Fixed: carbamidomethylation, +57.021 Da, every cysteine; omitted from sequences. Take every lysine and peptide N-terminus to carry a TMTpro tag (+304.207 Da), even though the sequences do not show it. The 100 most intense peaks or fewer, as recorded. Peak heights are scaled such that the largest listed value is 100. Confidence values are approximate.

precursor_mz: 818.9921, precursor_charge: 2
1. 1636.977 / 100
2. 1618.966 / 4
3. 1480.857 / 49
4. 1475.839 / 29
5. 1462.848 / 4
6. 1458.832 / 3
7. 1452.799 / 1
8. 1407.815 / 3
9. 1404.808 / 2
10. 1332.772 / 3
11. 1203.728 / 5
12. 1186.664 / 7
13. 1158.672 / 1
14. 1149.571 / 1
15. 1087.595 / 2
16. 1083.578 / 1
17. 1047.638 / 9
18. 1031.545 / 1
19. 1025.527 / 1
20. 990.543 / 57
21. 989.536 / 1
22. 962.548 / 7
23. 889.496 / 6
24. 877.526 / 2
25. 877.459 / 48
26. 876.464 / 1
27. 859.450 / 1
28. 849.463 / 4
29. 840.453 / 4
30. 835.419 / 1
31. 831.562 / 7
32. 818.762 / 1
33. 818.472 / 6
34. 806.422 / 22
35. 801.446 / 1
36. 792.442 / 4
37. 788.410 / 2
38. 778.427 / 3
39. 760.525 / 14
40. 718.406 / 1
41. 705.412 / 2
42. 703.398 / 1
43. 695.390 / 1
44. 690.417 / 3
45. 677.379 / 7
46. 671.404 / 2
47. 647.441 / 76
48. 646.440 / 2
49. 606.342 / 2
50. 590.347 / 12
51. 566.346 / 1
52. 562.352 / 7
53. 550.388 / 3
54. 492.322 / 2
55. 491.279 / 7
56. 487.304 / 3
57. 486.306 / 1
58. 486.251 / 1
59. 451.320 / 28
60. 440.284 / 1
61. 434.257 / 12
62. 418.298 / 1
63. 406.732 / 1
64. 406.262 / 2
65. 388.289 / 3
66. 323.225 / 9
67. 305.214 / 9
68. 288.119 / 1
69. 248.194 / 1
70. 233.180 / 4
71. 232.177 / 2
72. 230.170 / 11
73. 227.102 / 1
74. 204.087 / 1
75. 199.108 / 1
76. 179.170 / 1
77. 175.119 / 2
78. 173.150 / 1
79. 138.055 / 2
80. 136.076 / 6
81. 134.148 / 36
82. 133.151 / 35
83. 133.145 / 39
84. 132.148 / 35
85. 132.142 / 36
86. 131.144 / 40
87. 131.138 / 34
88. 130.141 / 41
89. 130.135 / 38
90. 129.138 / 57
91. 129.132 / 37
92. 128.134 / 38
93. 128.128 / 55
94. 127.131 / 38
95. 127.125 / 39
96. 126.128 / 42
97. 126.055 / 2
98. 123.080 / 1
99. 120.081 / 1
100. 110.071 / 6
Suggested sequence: EGVSEALPVK [firm]
Chemical formula: C61[13C]14H127N13[15N]4O22; Calculated monoisotopic mass: 1635.9693 Da; Precursor mass error: +0.2 ppm; Matched intensity: 84%; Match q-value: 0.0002; Protein match: RCR-type E3 ubiquitin transferase (Mycbp2, A0A8I6A2N3); Species: Rattus norvegicus; Neutral mass: 1635.970 Da
Fragment ions:
126.13  tag reporter
127.13  tag reporter
127.13  tag reporter
128.13  tag reporter
128.13  tag reporter
129.13  tag reporter
129.14  tag reporter
130.14  tag reporter
130.14  tag reporter
131.14  tag reporter
131.14  tag reporter
132.14  tag reporter
132.15  tag reporter
133.15  tag reporter
133.15  tag reporter
134.15  tag reporter
288.12  int(SEA)
305.21  cleaved tag
406.26  a(1)
434.26  b(1)
451.32  y(1)
491.28  b(2)
550.39  y(2)
562.35  a(3)
590.35  b(3)
647.44  y(3)
677.38  b(4)
760.53  y(4)
778.43  a(5)
788.41  b(5)-18
806.42  b(5)
831.56  y(5)
849.46  a(6)
859.45  b(6)-18
877.46  b(6)
962.55  a(7)
990.54  b(7)
1047.64  y(7)
1087.60  b(8)
1158.67  a(9)
1186.66  b(9)
1203.73  y(9)
1636.98  parent

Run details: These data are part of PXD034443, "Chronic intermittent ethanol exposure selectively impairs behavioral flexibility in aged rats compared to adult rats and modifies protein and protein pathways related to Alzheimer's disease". Organism of origin: Rattus norvegicus. Recorded for this sample: material: hippocampus; time: young adult (8 weeks old at start); tmt mix: ethanol gavage and water gavage rats; fraction: 22. Digested with trypsin. Note that the instrument was Q Exactive HF.